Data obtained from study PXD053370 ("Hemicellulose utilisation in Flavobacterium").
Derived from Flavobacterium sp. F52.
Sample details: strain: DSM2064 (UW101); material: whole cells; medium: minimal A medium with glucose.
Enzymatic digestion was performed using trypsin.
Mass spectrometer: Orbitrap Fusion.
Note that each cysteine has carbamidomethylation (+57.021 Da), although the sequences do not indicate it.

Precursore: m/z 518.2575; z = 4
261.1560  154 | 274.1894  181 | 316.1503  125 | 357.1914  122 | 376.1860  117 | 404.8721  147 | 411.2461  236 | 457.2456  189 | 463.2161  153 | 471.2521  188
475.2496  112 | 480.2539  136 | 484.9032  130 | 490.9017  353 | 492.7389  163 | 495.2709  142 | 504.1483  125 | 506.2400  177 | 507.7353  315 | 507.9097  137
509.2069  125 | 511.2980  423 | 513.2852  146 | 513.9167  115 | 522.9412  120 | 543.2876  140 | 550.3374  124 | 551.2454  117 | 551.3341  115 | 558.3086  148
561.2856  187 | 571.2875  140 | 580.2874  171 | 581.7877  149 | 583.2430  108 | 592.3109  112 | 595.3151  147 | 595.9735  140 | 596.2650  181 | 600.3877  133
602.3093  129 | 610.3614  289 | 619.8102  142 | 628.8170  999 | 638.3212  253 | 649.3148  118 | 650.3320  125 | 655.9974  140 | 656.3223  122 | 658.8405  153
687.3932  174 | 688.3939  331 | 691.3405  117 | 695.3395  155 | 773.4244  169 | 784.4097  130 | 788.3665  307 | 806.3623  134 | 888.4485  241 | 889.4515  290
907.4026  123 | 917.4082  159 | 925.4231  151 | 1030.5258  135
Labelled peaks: 261.1560 is y2, 511.2980 is y4, 522.9412 is y13+++, 561.2856 is y14+++, 610.3614 is y5, 650.3320 is y11-NH3++, 658.8405 is y11++, 773.4244 is y6, 888.4485 is y7
Assignment: SAETDHLLDTVDYVHLNK
Certainty: 99%
Alternatives: none
Calculated mass: 2069.0065 Da | Precursor mass error: -2.7 ppm | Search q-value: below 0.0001 | Observed mass: 2069.001 Da